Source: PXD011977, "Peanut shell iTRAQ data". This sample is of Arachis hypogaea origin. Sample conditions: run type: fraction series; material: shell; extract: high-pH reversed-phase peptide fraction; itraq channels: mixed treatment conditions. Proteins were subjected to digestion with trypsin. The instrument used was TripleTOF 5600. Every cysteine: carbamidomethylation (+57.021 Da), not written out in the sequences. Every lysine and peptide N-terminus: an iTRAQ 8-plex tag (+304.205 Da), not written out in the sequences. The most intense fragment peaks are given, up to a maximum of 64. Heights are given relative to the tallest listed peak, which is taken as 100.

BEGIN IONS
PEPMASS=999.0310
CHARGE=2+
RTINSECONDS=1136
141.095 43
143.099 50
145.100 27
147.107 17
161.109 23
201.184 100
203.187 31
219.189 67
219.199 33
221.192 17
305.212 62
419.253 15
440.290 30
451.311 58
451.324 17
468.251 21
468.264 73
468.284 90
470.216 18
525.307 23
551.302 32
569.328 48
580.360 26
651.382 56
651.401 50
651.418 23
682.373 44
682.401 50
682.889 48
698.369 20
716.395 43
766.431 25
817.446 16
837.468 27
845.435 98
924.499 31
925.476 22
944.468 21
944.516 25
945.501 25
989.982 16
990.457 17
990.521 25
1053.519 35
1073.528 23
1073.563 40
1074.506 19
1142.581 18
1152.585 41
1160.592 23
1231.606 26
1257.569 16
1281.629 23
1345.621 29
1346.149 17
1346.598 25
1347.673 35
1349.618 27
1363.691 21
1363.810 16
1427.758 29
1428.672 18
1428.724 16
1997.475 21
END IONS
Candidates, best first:
1. YTFEVESADAEK (prob. 0.99)
Modifications: only the fixed ones | Theoretical neutral mass: 1996.0251 Da | Explained intensity: 42% | Bonds covered: 11 of 11 | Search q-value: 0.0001 | Order taken from the database: none
Interpreted peaks: 451.324 is y1, 580.360 is y2, 651.401 is y3, 766.431 is y4, 837.468 is y5, 924.499 is y6, 1053.519 is y7, 1152.585 is y8, 1281.629 is y9, 1428.724 is y10, 468.284 is b1, 569.328 is b2, 716.395 is b3, 845.435 is b4, 944.516 is b5, 1073.563 is b6, 1160.592 is b7, 1231.606 is b8, 551.302 is b2-H2O, 698.369 is b3-H2O, 1142.581 is b7-H2O, 440.290 is a1, 817.446 is a4, 990.521 is parent-NH3 2+, 305.212 is tag ion